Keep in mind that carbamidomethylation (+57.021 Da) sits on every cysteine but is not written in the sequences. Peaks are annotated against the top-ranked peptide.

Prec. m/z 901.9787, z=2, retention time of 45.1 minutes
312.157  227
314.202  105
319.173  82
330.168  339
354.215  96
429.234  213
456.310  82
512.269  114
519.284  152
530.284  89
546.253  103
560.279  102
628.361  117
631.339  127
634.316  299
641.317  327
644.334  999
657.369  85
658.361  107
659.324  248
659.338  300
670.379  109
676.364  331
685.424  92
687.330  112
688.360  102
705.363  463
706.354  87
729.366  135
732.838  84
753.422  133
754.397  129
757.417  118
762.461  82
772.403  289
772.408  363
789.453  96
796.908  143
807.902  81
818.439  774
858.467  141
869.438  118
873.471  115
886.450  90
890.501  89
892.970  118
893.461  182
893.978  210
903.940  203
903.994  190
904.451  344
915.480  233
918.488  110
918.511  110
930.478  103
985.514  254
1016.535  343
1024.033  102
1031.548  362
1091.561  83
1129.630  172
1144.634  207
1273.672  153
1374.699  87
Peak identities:
mz,ion
519.284,y4
634.316,y5
705.363,y6
818.439,y7
1031.548,y9
1144.634,y10
1273.672,y11
1374.699,y12
330.168,b3
429.234,b4
530.284,b5
659.324,b6
772.408,b7
886.450,b8
985.514,b9
354.215,y3-H2O
312.157,b3-H2O
512.269,b5-H2O
641.317,b6-H2O
754.397,b7-H2O
869.438,b8-NH3
892.970,prec-H2O++
893.461,prec-NH3++
Peptide call: DTLVTELNVLADFQPK
Assignment confidence: 99%
Competing matches: none close
Mods: none | Molecular formula: C81H131N19O27 | Precursor mass error: -1.8 ppm | Intensity explained: 44% | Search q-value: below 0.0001 | Neutral mass: 1801.943 Da | Order not fixed by the main ion series: D1-L3, F13-K16

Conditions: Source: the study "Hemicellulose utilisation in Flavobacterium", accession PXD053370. The origin of the sample is Flavobacterium sp. F52. Sample details: material: whole cells; medium: minimal A medium with glucose. Digestion was done with trypsin. The peptides were measured on Orbitrap Fusion.